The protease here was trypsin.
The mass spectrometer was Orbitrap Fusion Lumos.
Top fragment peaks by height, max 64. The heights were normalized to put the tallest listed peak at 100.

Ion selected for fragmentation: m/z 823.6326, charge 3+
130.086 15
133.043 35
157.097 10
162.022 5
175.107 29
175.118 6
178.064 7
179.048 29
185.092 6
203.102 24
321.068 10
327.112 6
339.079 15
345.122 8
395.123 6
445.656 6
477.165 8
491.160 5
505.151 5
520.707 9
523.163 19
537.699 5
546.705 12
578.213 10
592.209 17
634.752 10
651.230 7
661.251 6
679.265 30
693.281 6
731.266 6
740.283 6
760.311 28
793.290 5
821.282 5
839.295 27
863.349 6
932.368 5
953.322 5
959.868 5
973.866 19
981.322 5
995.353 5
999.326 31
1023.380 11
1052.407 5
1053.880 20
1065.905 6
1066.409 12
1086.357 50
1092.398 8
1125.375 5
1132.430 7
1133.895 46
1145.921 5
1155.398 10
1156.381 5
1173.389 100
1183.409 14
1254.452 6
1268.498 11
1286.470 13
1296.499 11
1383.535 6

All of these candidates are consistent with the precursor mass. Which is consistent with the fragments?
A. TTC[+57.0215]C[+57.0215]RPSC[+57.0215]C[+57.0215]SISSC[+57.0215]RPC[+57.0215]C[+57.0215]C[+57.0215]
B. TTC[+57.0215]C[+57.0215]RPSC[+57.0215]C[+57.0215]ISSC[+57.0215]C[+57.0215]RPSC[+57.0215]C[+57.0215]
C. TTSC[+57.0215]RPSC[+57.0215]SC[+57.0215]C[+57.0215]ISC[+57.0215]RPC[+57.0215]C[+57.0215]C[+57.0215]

Which one? B, TTC[+57.0215]C[+57.0215]RPSC[+57.0215]C[+57.0215]ISSC[+57.0215]C[+57.0215]RPSC[+57.0215]C[+57.0215]. In terms of matched b and y ions, the counts are 18 for A, 21 for B and 7 for C.

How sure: secure
Peak labels:
ion	m/z
y1	179.048
y2	339.079
y6	839.295
y7	999.326
y8	1086.357
y9	1173.389
y10	1286.470
y16²⁺	1053.880
y17²⁺	1133.895
b2	203.102
b4	523.163
b5	679.265
b7	863.349
b8	1023.380
b9	1183.409
b9²⁺	592.209
b10	1296.499
b11	1383.535
b15²⁺	973.866
b17²⁺	1065.905
b18²⁺	1145.921
y2-H2O	321.068
y6-H2O	821.282
y7-H2O	981.322
y7-H2O²⁺	491.160
y17-NH3²⁺	1125.375
b2-H2O	185.092
b3-H2O	345.122
b4-H2O	505.151
b5-H2O	661.251
a2	175.107
a10	1268.498
TC[+57.0215]C[+57.0215]R internal	578.213
imm. C(cam)	133.043
b17²⁺ isotope	1066.409